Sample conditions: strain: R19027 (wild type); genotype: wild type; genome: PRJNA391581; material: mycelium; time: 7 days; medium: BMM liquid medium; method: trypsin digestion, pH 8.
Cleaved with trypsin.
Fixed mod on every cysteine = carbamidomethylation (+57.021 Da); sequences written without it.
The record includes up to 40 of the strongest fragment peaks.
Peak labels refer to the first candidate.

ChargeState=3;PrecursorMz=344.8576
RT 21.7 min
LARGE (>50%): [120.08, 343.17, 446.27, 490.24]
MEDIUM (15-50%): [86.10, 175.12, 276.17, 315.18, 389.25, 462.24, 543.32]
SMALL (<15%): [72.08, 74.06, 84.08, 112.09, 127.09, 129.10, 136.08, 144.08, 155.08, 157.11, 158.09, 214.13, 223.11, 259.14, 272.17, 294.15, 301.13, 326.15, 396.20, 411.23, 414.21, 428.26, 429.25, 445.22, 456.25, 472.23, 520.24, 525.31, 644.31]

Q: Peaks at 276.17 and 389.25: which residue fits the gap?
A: Gap: 113.08 | Match: leucine or isoleucine (L/I) | Residue mass: 113.08

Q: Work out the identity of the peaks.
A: 175.12 = y1; 276.17 = y2; 389.25 = y3; 446.27 = y4; 543.32 = y5; 272.17 = y5^2; 214.13 = b2; 343.17 = b3; 490.24 = b4; 294.15 = b5^2; 644.31 = b6; 157.11 = y1-H2O; 158.09 = y1-NH3; 259.14 = y2-NH3; 428.26 = y4-H2O; 429.25 = y4-NH3; 525.31 = y5-H2O; 326.15 = b3-NH3; 472.23 = b4-H2O; 315.18 = a3; 462.24 = a4; 127.09 = internal-PG-CO; 155.08 = internal-PG; 74.06 = imm T; 86.10 = imm L/I; 112.09 = imm R-NH3; 120.08 = imm F

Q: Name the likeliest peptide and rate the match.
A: RGEFPGLTR
Certainty: 99%

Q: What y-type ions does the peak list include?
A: y1, y2, y3, y4 and y5.

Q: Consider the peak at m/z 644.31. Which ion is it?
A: That's b6 at m/z 644.31, in other words the first 6 residues (RGEFPG), charge 1+.

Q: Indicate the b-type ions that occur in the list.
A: b2, b3, b4, b5 and b6.